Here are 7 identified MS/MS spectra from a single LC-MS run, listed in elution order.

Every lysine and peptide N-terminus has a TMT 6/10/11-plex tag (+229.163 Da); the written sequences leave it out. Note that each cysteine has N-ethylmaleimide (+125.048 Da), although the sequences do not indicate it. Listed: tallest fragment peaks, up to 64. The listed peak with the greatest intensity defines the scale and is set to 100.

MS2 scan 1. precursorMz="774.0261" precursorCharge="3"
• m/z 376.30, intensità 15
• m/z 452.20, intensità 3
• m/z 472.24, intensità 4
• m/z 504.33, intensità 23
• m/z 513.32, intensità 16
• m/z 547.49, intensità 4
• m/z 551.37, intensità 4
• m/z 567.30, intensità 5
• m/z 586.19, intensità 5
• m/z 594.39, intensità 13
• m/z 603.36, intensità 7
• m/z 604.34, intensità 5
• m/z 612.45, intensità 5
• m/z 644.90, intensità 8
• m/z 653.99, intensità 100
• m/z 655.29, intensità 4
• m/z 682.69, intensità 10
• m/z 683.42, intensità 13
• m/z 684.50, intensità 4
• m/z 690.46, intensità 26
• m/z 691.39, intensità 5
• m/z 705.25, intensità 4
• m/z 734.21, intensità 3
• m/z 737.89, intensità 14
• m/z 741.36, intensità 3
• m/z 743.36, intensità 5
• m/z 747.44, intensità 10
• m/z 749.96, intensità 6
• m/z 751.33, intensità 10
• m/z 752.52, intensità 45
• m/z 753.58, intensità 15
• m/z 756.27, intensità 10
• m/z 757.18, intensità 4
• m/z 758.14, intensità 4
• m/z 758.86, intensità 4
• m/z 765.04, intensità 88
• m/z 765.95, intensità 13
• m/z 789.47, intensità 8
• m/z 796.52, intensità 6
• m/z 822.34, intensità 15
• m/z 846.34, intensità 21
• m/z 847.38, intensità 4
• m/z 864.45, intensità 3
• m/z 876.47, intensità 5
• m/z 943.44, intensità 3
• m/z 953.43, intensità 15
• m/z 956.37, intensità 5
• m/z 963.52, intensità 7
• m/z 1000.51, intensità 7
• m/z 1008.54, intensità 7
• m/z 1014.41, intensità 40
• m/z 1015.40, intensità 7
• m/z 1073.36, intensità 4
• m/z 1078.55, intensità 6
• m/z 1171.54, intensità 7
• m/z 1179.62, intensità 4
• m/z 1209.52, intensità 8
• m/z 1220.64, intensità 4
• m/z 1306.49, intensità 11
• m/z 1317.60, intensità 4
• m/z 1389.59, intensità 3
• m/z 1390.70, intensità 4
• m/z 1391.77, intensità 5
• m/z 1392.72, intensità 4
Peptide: DSSCVPAPPTEDHCGVAR
Match probability: 0.90
Monoisotopic mass: 2319.0463 Da
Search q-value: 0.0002
Species: Mus musculus
Neutral mass: 2319.056 Da
Order taken from the database: D1-V5, P9-T10, E11-A17
Assigned peaks:
mz,ion
644.90,y11-H2O++
653.99,y11++
655.29,b10++
737.89,y13++
846.34,b5
847.38,b5 M+1
943.44,b6
1014.41,b7
1015.40,b7 M+1
1073.36,b17++
1209.52,y10
1306.49,y11

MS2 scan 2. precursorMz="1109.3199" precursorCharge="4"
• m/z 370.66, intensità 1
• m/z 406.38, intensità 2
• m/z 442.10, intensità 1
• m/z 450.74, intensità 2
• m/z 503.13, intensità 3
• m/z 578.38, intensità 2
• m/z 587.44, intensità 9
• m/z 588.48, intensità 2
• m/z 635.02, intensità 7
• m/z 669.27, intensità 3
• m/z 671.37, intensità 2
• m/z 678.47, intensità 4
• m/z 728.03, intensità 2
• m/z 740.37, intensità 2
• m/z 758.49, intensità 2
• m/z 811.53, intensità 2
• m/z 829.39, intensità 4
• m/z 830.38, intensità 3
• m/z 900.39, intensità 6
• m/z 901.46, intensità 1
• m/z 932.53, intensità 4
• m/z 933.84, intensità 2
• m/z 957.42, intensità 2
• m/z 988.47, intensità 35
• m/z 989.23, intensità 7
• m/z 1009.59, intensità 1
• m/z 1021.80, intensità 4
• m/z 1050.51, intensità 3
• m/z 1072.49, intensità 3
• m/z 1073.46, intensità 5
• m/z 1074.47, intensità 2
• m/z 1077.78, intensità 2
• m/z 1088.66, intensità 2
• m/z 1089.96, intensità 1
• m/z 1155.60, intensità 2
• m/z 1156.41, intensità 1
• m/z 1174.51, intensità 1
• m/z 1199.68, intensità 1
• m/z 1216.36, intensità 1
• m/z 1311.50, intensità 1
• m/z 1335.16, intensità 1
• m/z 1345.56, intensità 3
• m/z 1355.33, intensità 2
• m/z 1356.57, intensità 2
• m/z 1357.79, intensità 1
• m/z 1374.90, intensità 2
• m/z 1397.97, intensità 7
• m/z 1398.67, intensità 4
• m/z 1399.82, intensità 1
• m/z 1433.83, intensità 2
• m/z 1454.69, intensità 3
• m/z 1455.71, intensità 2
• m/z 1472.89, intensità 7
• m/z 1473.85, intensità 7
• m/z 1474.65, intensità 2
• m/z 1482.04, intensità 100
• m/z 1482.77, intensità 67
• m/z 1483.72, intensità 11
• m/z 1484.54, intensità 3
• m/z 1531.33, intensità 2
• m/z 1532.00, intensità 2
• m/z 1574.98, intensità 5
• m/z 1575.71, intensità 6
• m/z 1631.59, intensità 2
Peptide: GDTPASAAGDTLSVPAPAVQHEDTIKTECPNTNEGK
Match probability: 0.90
Monoisotopic mass: 4433.2265 Da
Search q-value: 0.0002
Neutral mass: 4433.250 Da
Order taken from the database: G1-T3, P4-A5, S6-A7, P15-A16, P17-T27, E28-C29, P30-K36
Assigned peaks:
mz,ion
503.13,b3
587.44,b11++
671.37,b5
740.37,b6-H2O
829.39,b7
830.38,b7 M+1
900.39,b8
901.46,b8 M+1
957.42,b9
988.47,y7
1072.49,b10
1155.60,b11-H2O
1156.41,b11-H2O M+1
1345.56,y9
1397.97,y20++
1454.69,b14-H2O
1455.71,b14-H2O M+1
1482.04,y22++
1531.33,y23++
1574.98,y24++

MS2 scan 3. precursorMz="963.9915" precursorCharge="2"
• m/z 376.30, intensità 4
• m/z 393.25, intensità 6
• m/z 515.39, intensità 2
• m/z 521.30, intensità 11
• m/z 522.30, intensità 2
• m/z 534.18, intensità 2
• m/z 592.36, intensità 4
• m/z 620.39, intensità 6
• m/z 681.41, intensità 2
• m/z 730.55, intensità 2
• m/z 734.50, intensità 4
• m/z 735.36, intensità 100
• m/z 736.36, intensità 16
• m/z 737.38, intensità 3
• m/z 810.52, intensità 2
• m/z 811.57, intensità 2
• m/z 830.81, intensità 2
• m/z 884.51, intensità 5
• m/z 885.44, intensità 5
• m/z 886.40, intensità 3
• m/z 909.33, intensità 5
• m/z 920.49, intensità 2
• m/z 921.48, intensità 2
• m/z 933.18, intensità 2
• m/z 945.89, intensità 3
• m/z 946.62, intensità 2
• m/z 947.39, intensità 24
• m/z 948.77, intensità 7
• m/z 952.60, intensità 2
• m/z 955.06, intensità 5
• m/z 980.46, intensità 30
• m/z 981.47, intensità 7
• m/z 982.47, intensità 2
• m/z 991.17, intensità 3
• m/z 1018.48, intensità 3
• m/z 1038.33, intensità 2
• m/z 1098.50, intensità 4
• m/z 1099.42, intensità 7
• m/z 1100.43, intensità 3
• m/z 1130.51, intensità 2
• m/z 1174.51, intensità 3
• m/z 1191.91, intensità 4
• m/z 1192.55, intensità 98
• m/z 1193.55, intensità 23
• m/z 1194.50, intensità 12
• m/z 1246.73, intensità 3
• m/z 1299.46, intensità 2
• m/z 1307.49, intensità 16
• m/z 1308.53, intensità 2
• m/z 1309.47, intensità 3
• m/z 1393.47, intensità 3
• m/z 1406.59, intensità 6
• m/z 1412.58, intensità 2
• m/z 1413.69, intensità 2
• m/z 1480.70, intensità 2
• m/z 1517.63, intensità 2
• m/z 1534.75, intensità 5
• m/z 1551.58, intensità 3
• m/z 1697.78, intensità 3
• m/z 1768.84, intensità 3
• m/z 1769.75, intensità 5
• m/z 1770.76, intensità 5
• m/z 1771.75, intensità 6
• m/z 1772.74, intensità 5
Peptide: YQVDPDACFSAK
Match probability: 0.99
Monoisotopic mass: 1925.9599 Da
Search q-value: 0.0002
Species: Mus musculus
Neutral mass: 1925.968 Da
Order taken from the database: P5-D6
Assigned peaks:
mz,ion
376.30,y1
393.25,b1
521.30,b2
522.30,b2 M+1
534.18,y3
592.36,a3
620.39,b3
681.41,y4
735.36,b4
736.36,b4 M+1
909.33,y5
947.39,b6
955.06,precursor-H2O++
980.46,y6
981.47,y6 M+1
1018.48,b7
1174.51,y8-H2O
1192.55,y8
1193.55,y8 M+1
1307.49,y9
1308.53,y9 M+1
1393.47,b9
1406.59,y10
1480.70,b10
1534.75,y11
1551.58,b11

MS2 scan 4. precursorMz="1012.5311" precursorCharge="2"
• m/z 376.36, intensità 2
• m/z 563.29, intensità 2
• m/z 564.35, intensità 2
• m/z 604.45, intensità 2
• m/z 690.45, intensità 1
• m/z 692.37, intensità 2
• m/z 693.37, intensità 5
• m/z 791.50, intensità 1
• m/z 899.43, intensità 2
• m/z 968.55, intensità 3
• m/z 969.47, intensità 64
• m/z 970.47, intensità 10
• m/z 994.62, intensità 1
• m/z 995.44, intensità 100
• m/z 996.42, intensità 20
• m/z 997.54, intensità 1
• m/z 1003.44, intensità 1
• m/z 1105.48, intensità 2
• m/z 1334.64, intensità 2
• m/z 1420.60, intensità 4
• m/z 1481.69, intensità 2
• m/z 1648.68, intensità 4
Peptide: AELFTQSCADLDK
Match probability: 0.90
Monoisotopic mass: 2023.0338 Da
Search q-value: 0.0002
Species: Mus musculus
Neutral mass: 2023.048 Da
Order taken from the database: A1-F4, Q6-D10, L11-D12
Assigned peaks:
mz,ion
376.36,y1
604.45,y3
690.45,b4
791.50,b5
1420.60,b10
1648.68,b12

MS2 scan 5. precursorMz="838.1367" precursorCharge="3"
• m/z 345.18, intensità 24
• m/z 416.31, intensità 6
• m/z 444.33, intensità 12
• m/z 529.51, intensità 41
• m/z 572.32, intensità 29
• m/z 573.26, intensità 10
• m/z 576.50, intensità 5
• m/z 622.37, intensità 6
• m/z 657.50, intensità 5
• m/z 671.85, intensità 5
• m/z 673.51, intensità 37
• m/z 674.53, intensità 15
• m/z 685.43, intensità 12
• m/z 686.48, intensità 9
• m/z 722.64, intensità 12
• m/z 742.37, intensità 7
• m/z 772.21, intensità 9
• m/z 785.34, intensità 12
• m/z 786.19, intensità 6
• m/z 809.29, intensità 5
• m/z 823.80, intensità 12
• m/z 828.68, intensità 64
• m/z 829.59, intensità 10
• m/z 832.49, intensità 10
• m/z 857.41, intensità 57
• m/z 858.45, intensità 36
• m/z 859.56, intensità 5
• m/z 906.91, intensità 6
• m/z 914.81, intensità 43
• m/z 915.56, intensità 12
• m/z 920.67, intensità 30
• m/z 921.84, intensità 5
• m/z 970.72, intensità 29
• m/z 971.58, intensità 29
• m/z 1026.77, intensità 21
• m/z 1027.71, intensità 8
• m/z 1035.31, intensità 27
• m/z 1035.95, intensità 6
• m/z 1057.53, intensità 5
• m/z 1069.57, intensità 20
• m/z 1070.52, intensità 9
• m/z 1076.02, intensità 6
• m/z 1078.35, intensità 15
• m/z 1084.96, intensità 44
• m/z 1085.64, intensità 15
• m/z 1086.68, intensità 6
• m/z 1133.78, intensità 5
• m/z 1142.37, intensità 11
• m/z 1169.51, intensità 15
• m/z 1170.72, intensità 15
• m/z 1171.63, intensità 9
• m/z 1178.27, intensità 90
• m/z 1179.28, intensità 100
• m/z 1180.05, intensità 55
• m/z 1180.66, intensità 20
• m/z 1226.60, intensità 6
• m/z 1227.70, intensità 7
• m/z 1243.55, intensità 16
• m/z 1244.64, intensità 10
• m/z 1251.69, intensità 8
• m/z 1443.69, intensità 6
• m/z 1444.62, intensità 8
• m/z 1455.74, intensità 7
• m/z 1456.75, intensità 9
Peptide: DVQIGDIVTVGECRPLSK
Match probability: 0.99
Monoisotopic mass: 2511.3773 Da
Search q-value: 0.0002
Neutral mass: 2511.388 Da
Order taken from the database: G11-E12, C13-R14, L16-K18
Assigned peaks:
mz,ion
345.18,b1
416.31,a2
444.33,b2
529.51,y6++
572.32,b3
573.26,b3 M+1
576.50,y3
622.37,y8++
657.50,a4
671.85,y9++
673.51,y4
674.53,y4 M+1
685.43,b4
722.64,y10++
742.37,b5
772.21,y11++
828.68,y12++
832.49,precursor-H2O+++
857.41,b6
858.45,b6 M+1
914.81,y14++
920.67,b14++
1035.31,y16++
1057.53,y6
1069.57,b8
1070.52,b8 M+1
1084.96,y17++
1226.60,y8-NH3
1243.55,y8
1244.64,y8 M+1
1251.69,b10-H2O
1443.69,y10
1455.74,b12

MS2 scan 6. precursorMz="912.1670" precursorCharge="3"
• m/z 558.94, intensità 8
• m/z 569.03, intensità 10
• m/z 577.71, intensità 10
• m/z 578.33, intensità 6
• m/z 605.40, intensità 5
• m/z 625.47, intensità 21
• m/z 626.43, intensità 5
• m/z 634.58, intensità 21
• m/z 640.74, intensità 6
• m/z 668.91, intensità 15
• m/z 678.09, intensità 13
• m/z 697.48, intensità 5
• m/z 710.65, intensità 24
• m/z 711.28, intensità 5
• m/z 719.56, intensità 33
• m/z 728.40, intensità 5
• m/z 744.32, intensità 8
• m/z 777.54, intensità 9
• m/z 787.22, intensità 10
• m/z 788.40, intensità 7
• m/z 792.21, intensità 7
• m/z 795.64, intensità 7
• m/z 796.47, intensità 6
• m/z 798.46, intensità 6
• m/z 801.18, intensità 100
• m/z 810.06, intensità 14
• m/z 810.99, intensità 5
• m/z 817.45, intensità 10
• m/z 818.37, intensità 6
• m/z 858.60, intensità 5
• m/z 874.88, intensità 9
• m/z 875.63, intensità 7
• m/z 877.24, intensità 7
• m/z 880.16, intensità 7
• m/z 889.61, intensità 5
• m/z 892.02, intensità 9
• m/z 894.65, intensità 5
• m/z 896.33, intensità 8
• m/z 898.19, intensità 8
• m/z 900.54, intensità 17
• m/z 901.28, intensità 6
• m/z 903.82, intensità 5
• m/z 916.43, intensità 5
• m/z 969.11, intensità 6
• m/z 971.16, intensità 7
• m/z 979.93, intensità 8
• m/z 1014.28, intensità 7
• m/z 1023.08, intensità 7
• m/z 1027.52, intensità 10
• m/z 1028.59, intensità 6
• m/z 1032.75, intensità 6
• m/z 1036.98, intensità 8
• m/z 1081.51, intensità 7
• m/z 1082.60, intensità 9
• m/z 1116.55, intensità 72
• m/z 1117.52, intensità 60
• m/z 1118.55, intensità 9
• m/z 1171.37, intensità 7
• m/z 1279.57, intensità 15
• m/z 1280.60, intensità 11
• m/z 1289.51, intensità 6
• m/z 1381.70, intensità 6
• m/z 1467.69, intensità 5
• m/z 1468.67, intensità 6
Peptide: EMDIVVHTLSTYPELNSSIK
Match probability: 0.99
Monoisotopic mass: 2733.4665 Da
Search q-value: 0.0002
Species: Mus musculus
Neutral mass: 2733.479 Da
Order taken from the database: E1-D3, I4-V5, H7-T8, E14-L15, N16-K20
Assigned peaks:
mz,ion
577.71,b8++
605.40,b3
625.47,b9-H2O++
634.58,b9++
668.91,b10-H2O++
678.09,b10++
719.56,b11-H2O++
728.40,b11++
777.54,y5
801.18,b12-H2O++
810.06,b12++
817.45,b5
818.37,b5 M+1
858.60,b13++
916.43,b6
1027.52,b16-H2O++
1116.55,y8
1117.52,y8 M+1
1279.57,y9
1280.60,y9 M+1
1467.69,y11
1468.67,y11 M+1

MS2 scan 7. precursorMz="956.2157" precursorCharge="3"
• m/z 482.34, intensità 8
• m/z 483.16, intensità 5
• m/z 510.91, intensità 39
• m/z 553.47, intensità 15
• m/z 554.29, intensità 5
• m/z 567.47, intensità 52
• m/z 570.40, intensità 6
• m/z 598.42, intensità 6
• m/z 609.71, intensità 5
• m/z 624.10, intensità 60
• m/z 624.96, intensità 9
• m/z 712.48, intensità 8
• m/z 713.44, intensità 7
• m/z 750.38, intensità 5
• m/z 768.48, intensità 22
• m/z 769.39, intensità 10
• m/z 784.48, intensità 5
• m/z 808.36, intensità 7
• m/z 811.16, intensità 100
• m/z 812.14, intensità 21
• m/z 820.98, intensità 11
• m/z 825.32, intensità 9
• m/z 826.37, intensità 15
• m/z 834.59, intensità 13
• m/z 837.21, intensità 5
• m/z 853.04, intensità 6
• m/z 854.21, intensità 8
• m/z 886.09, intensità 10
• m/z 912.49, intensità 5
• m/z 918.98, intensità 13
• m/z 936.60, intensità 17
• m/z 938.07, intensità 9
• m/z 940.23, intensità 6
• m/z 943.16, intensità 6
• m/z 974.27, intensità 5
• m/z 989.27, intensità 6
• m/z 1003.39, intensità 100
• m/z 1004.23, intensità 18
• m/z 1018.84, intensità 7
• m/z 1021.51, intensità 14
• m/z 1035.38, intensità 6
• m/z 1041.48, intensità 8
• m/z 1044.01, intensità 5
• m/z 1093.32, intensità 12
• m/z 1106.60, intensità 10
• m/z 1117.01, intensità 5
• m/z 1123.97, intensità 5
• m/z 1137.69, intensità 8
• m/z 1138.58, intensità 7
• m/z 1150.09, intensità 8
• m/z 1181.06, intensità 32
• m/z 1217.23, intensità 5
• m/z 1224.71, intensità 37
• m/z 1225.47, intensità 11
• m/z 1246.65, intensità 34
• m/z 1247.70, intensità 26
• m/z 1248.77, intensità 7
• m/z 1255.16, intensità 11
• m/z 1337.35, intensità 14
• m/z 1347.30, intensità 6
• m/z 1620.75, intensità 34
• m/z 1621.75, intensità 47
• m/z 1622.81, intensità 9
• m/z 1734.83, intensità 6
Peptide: QQLNIHGLLPPCIISQELQVLR
Match probability: 0.90
Monoisotopic mass: 2865.6102 Da
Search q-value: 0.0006
Species: Mus musculus
Neutral mass: 2865.625 Da
Order taken from the database: Q2-I5, P10-R22
Assigned peaks:
mz,ion
482.34,b6++
510.91,b7++
567.47,b8++
624.10,b9++
808.36,b5-H2O
811.16,y13++
826.37,b5
837.21,y21+++
1003.39,b7-NH3
1004.23,b7-NH3 M+1
1021.51,y17++
1246.65,b9
1247.70,b9 M+1
1255.16,y21++
1620.75,y13

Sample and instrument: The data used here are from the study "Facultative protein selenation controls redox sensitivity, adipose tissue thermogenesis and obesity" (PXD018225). The sample was taken from Mus musculus. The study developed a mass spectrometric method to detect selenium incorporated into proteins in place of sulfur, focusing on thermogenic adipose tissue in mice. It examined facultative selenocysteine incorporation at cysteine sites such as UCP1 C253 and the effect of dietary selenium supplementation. Protein digestion was performed with trypsin. Spectra were recorded on LTQ Orbitrap Velos using CID fragmentation. Fragments were measured at unit resolution, so match them within 0.5 m/z.